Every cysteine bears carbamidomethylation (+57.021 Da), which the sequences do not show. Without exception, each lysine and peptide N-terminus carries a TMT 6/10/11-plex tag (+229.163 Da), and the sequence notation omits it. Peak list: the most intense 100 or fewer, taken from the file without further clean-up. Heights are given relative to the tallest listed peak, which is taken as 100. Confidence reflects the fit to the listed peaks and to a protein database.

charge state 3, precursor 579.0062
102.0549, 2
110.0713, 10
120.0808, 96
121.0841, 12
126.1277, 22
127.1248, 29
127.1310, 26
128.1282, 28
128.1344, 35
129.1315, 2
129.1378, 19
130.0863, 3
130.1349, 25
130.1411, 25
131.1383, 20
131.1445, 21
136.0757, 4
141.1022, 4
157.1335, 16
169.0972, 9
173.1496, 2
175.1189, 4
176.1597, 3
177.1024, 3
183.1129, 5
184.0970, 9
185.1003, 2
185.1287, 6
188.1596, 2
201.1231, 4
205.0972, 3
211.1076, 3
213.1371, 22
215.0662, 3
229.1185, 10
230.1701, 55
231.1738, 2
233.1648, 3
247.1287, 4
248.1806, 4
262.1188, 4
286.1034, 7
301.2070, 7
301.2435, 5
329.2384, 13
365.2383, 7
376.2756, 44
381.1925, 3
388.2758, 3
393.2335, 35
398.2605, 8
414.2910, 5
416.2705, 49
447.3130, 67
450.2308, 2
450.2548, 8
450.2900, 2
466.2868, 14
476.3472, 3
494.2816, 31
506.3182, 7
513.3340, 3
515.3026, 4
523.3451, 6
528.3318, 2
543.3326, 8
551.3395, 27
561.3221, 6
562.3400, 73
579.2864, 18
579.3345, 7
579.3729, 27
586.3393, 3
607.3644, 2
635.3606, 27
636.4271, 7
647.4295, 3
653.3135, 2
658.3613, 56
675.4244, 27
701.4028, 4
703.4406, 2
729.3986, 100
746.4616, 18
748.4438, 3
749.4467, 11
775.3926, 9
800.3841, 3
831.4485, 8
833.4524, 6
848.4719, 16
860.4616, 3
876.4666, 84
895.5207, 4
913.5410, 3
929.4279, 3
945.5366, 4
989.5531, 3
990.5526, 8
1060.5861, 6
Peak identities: y_1 at 376.2756; y_2 at 447.3130; y_3 at 562.3400; y_4 at 675.4244; y_5 at 746.4616; b_1 at 301.2070; b_2 at 414.2910; b_3 at 543.3326; b_4 at 658.3613; b_5 at 729.3986; b_6 at 876.4666; b_7 at 989.5531; b_8 at 1060.5861; a_5 at 701.4028; a_6 at 848.4719; int LA-CO at 157.1335; int LA at 185.1287; int ID-CO at 201.1231; int ID at 229.1185; imm(E) at 102.0549; imm(F) at 120.0808; tag ion at 230.1701; reporter at 126.1277; reporter at 127.1248; reporter at 127.1310; reporter at 128.1282; reporter at 128.1344; reporter at 129.1315; reporter at 129.1378; reporter at 130.1349; reporter at 130.1411; reporter at 131.1383; reporter at 131.1445; imm(F) isotope at 121.0841; tag ion isotope at 231.1738
Likeliest peptide: ALEDAFLAIDAK
Match confidence: 0.99
Modified residues: only the fixed ones | Elemental formula: C74[13C]8H133N15[15N]2O23 | Calculated monoisotopic mass: 1733.9969 Da | Mass error: -0.1 ppm | Share of listed intensity explained: 65% | Cleavages seen: 11 of 11 | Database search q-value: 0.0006

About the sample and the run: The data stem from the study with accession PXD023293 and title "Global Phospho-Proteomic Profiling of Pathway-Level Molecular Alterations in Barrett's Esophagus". Species: Homo sapiens. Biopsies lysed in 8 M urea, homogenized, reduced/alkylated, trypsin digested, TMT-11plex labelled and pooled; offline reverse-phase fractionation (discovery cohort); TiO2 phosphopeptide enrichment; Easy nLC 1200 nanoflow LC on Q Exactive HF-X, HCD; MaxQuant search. Digestion protease: trypsin. Data were collected on Q Exactive HF-X. Charge deconvolution was applied to those fragments whose charge was readable.